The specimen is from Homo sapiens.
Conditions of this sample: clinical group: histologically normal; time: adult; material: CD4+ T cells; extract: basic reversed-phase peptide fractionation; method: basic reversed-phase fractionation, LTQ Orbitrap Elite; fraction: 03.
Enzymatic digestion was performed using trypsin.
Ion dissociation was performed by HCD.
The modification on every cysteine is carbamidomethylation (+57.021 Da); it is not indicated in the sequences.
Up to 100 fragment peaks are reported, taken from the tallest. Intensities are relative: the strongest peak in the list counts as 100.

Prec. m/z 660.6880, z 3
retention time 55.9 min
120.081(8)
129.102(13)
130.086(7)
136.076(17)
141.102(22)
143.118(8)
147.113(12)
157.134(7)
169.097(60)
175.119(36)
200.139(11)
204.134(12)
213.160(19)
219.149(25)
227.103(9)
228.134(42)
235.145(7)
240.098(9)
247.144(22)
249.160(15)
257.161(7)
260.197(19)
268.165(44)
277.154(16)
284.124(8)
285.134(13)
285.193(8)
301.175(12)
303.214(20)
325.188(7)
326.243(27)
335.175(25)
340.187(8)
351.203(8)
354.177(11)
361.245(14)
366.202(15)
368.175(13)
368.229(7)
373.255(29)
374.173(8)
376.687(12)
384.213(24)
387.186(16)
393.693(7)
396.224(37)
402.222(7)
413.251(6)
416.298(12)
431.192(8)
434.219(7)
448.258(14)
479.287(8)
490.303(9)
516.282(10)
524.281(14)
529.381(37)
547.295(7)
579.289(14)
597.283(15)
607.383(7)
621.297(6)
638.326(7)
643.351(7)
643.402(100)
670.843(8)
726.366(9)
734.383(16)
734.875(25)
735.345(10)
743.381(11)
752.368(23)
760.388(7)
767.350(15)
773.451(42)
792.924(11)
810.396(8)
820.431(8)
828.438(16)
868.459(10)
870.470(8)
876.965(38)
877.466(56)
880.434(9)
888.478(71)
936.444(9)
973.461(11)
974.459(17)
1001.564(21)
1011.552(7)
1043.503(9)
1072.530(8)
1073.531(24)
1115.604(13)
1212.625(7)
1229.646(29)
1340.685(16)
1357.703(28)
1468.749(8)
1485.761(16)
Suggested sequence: (carb)-ALPAVQQNNLDEDLIRK
Match probability: 0.99
Theoretical neutral mass: 1979.0436 Da; Intensity explained: 42%; Bonds covered: 14 of 16; From protein: Ubiquitin-like modifier-activating enzyme 1 (UBA1, P22314); Position in protein: 369-385; Organism: Homo sapiens; Residues whose order the peaks leave open: A1-L2, E12-D13
Peak annotations:
129.102	y1-H2O
130.086	y1-NH3
147.113	y1
200.139	a2
228.134	b2
268.165	internal-PAV
303.214	y2
325.188	b3
368.229	a4
396.224	b4
416.298	y3
524.281	internal-PAVQQ
529.381	y4
638.326	internal-PAVQQN
670.843	y11-NH3^2+
734.383	b7-NH3
734.875	y12-NH3^2+
743.381	y12^2+
773.451	y6
792.924	y13^2+
828.438	y14^2+
868.459	y15-NH3^2+
870.470	y7-H2O
876.965	y15^2+
877.466	y15^2+ iso1
888.478	y7
1001.564	y8
1115.604	y9
1212.625	y10-NH3
1229.646	y10
1340.685	y11-NH3
1357.703	y11
1468.749	y12-NH3
1485.761	y12